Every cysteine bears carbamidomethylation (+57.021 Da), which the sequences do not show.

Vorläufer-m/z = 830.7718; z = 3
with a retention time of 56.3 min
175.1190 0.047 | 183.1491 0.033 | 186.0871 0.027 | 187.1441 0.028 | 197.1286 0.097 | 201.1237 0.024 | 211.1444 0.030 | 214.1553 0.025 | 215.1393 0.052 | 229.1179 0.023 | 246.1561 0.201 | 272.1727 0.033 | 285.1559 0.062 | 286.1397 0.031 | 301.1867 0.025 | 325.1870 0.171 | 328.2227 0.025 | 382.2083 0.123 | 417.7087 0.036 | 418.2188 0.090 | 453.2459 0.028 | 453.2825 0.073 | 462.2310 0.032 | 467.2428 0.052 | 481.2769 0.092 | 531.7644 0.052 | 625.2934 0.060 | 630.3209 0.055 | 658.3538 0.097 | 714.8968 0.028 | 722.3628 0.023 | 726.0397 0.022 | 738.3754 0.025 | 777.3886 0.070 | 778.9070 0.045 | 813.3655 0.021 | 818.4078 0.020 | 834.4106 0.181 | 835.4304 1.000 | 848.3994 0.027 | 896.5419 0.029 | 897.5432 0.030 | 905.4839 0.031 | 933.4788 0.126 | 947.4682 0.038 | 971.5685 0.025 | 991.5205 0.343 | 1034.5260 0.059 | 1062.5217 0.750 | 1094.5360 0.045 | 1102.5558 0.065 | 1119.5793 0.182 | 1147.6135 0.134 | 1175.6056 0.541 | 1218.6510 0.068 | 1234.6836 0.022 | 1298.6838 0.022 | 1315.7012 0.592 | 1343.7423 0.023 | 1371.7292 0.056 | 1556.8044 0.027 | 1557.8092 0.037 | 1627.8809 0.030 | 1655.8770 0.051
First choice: SRAESVFGVEIPVQGVPLYTDAR, probability 99%
Modifications: none; Molecular formula: C111H176N30O35; Error: +0.9 ppm; Intensity explained: 91%; Taxon: Cupriavidus necator; Measured neutral mass: 2489.294 Da
Peak identities:
- 835.4304: y7
- 1062.5217: b10
- 1315.7012: y12
- 1175.6056: b11
- 991.5205: y9
- 246.1561: y2
- 1119.5793: y10
- 834.4106: b8
- 325.1870: int(PVQ)
- 1147.6135: a11
- 933.4788: b9
- 382.2083: int(PVQG)
- 658.3538: y12^2+
- 197.1286: int(PV)
- 481.2769: int(PVQGV)
- 418.2188: y7^2+
- 777.3886: b7
- 1218.6510: y11
- 1102.5558: y10-NH3
- 285.1559: int(VQG)
- 625.2934: y5
- 1034.5260: a10
- 1371.7292: b13
- 630.3209: b6
- 531.7644: b10^2+
- 467.2428: b9^2+
- 1655.8770: b16
- 175.1190: y1
- 778.9070: b15^2+
- 1557.8092: b15 13C
- 417.7087: b8^2+
- 183.1491: int(IP-CO)
- 462.2310: y4
- 905.4839: a9
- 286.1397: int(GVE)
- 211.1444: int(IP)
- 1627.8809: a16
- 714.8968: y13^2+
- 1556.8044: b15
- 186.0871: int(QG)
- 738.3754: y6
- 201.1237: int(VE-CO)
- 229.1179: int(VE)
- 1298.6838: y12-NH3
- 818.4078: y7-NH3

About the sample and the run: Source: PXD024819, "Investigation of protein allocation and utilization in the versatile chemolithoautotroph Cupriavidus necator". This one is from Cupriavidus necator H16. Recorded for this sample: strain: H16 (DSM 428); genome: GCA_000009285.2; material: whole cells; setting: chemostat steady state; medium: minimal medium, ammonium limitation (fructose carbon source); dilution rate: 0.20 per hour. Cleaved with trypsin. Spectra from Q Exactive HF, fragmentation method HCD.